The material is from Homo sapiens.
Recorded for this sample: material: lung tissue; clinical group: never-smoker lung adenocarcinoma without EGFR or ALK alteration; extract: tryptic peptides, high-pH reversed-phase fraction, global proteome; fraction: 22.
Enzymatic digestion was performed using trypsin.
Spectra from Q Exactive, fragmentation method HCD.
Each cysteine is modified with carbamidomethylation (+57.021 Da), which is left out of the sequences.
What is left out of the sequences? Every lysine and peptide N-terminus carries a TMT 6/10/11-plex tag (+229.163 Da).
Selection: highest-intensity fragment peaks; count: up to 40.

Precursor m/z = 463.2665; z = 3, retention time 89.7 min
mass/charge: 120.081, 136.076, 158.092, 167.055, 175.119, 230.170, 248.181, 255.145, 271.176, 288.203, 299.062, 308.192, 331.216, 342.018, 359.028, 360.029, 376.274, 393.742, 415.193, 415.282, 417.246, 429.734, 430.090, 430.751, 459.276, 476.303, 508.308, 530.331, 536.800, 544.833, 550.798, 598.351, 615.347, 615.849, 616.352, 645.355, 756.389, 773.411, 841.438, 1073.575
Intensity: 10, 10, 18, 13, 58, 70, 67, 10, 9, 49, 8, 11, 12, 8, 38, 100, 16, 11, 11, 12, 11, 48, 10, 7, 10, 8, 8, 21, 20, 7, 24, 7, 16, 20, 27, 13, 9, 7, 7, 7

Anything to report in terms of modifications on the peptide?
No modifications to list.

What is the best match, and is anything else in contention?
{"TQRQDLELR": "almost certain"}

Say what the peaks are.
y1 at 175.119, y2 at 288.203, y3 at 417.246, y4 at 530.331, y5 at 645.355, y6 at 773.411, b1 at 331.216, b2 at 459.276, b3^2 at 308.192, b5^2 at 429.734, b7^2 at 550.798, y1-NH3 at 158.092, y2-NH3 at 271.176, y6-NH3 at 756.389, b3-NH3 at 598.351, b5-NH3 at 841.438, intact tag at 230.170

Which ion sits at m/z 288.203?
The ion at m/z 288.203 is y2, corresponding to the last 2 residues (LR), charge 1+.

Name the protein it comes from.
GRIP and coiled-coil domain-containing protein 1 (GCC1, Q96CN9), residues 259 to 267.